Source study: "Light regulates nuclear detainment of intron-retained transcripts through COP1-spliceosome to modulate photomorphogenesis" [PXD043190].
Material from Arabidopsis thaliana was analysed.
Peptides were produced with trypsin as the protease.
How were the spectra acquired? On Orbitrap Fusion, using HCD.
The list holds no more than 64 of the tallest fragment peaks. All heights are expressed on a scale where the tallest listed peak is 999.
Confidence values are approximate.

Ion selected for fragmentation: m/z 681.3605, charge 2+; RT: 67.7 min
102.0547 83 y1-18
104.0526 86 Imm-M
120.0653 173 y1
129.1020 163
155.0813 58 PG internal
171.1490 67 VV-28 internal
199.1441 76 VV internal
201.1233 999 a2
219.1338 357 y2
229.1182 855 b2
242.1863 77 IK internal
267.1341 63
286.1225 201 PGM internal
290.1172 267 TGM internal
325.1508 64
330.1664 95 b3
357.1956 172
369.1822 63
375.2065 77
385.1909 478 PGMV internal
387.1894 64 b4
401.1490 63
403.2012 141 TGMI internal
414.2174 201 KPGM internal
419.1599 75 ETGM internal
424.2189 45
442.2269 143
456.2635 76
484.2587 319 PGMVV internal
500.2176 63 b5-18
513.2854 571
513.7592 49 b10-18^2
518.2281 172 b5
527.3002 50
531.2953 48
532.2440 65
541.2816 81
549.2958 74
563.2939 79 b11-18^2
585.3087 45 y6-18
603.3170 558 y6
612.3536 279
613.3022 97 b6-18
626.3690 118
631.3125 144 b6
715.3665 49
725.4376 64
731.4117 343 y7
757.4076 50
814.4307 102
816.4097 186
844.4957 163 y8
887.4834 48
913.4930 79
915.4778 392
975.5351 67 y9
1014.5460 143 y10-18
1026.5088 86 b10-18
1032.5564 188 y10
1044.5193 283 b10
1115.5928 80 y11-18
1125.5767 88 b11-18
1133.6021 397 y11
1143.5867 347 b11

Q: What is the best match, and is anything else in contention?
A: VETGMIKPGMVVT 0.99

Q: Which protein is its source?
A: Elongation factor 1-alpha 1 (A1, P0DH99), residues 255 to 267 (not unique: other genes encoding it, 1).

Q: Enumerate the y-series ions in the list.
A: y1, y2, y6, y7, y8, y9, y10 and y11.

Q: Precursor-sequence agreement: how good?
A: The expected m/z is 681.3620, making the error -2.2 ppm.

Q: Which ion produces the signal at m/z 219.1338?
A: m/z 219.1338 is due to y2, that is, the last 2 residues (VT), charge 1+.